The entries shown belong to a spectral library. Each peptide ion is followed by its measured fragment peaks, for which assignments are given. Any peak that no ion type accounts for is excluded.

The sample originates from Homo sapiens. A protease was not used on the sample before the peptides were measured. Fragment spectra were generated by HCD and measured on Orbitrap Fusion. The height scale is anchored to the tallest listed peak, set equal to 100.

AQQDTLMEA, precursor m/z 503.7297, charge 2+
84.044 42.3% (imm E-H2O)
86.096 61.8% (imm L/I)
90.055 35.7% (y1)
101.071 22.4% (imm Q)
102.055 61.4% (imm E)
104.053 61.6% (imm M)
183.077 12.0% (b2-NH3)
187.144 7.0% (internal TL-CO)
200.103 23.0% (b2)
201.087 100.0% (y2-H2O)
215.139 7.1% (internal TL)
217.082 5.3% (internal DT)
219.098 37.5% (y2)
233.096 8.7% (internal ME-CO)
244.094 7.7% (internal QD)
261.091 31.2% (internal ME)
327.131 9.8% (internal QDT-H2O)
328.163 7.5% (b3)
345.142 10.1% (internal QDT)
350.139 23.0% (y3)
374.175 5.4% (internal LME)
443.190 9.5% (b4)
463.224 7.6% (y4)
494.724 6.8% (p-H2O++)
544.239 18.8% (b5)
639.312 20.9% (b6-H2O)
640.303 5.9% (b6-NH3)
657.323 67.6% (b6)
770.353 8.0% (b7-H2O)
771.345 14.2% (b7-NH3)
788.365 76.2% (b7)
917.409 14.5% (b8)
How sure: firm, 99%

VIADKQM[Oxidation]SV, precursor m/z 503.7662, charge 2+
84.081 8.8% (imm K-NH3)
86.096 97.2% (imm L/I)
118.086 2.8% (y1)
157.134 3.1% (internal IA-CO)
185.129 2.7% (internal IA)
185.165 100.0% (a2)
187.108 2.2% (y2-H2O)
205.118 7.8% (y2)
213.160 49.5% (b2)
244.129 4.6% (internal DK)
276.102 2.1% (internal QM[Oxidation])
284.197 4.1% (b3)
315.167 3.7% (internal ADK)
352.154 2.4% (y3)
443.226 8.3% (internal ADKQ)
462.202 3.1% (y4-H2O)
480.213 2.3% (y4)
608.309 3.7% (y5)
723.334 4.9% (y6)
730.373 5.3% (y7-CH4SO)
794.371 33.4% (y7)
How sure: firm, 99%

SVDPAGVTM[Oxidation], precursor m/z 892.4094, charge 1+
141.102 22.1% (internal PA-CO)
157.097 4.5% (internal GV)
159.112 16.9% (a2)
166.053 27.5% (y1)
169.097 30.4% (internal PA)
185.092 16.0% (internal DP-CO)
187.107 9.7% (b2)
203.102 10.7% (y2-CH4SO)
213.087 15.3% (internal DP)
226.118 67.4% (internal PAG)
249.089 9.8% (y2-H2O)
258.144 6.5% (internal GVT)
267.101 68.2% (y2)
284.124 20.8% (internal DPA)
302.134 11.8% (b3)
325.187 34.9% (internal PAGV)
341.145 26.0% (internal DPAG)
405.180 8.2% (y4-H2O)
423.191 17.1% (y4)
426.234 12.1% (internal PAGVT)
509.235 20.5% (b6-H2O)
527.245 20.4% (b6)
527.284 8.0% (y6-CH4SO)
573.270 9.8% (y6-H2O)
591.280 86.9% (y6)
598.318 4.8% (a7)
608.304 20.9% (b7-H2O)
626.314 100.0% (b7)
706.307 26.1% (y7)
709.352 7.1% (b8-H2O)
727.361 22.9% (b8)
874.396 9.8% (p-H2O)
How sure: firm, 99%

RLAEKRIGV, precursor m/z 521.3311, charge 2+
84.044 18.1% (imm E-H2O)
84.081 77.5% (imm K-NH3)
86.096 93.9% (imm L/I)
112.087 41.4% (imm R-NH3)
253.166 23.5% (b2-NH3)
369.224 29.6% (b6-NH3++)
377.737 19.2% (b6++)
442.275 14.9% (a4)
453.246 16.8% (b4-NH3)
470.271 69.6% (b4)
512.817 100.0% (p-NH3++)
572.388 63.5% (y5)
581.342 21.2% (b5-NH3)
598.367 30.5% (b5)
701.424 13.7% (y6)
737.442 14.5% (b6-NH3)
772.468 29.1% (y7)
885.550 43.4% (y8)
How sure: firm, 99%